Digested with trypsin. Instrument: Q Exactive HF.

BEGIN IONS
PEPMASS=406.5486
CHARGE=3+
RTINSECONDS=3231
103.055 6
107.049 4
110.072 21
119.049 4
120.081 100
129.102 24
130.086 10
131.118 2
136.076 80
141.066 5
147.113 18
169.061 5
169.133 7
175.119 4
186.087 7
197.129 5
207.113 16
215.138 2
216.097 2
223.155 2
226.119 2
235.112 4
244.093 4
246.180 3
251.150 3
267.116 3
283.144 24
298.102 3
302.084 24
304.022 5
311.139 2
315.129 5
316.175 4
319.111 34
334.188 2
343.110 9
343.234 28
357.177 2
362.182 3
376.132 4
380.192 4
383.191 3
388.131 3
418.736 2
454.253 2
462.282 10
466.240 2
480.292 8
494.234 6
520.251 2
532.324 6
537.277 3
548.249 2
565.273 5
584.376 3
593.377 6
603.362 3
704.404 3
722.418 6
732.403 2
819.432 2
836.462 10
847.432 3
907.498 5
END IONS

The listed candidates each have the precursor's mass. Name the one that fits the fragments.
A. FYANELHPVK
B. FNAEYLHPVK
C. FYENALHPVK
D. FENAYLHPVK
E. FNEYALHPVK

It's A: FYANELHPVK. Compare the matched b and y ions: 11 for A, 5 for B, 8 for C, 5 for D and 5 for E.

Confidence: 99%
Fragment ions: 110.07 (immonium H); 120.08 (immonium F); 129.10 (y1-H2O); 130.09 (y1-NH3); 136.08 (immonium Y); 147.11 (y1); 169.13 (int PV-CO); 186.09 (int AN); 197.13 (int PV); 216.10 (int NE-CO); 223.16 (int LH-CO); 244.09 (int NE); 246.18 (y2); 251.15 (int LH); 283.14 (a2); 311.14 (b2); 315.13 (int ANE); 334.19 (int HPV); 343.23 (y3); 357.18 (int NEL); 362.18 (int ELH-H2O); 380.19 (int ELH); 418.74 (y7^2); 454.25 (y8^2); 462.28 (y4-H2O); 480.29 (y4); 494.23 (int NELH); 593.38 (y5); 704.40 (y6-H2O); 722.42 (y6); 819.43 (y7-NH3); 836.46 (y7); 907.50 (y8)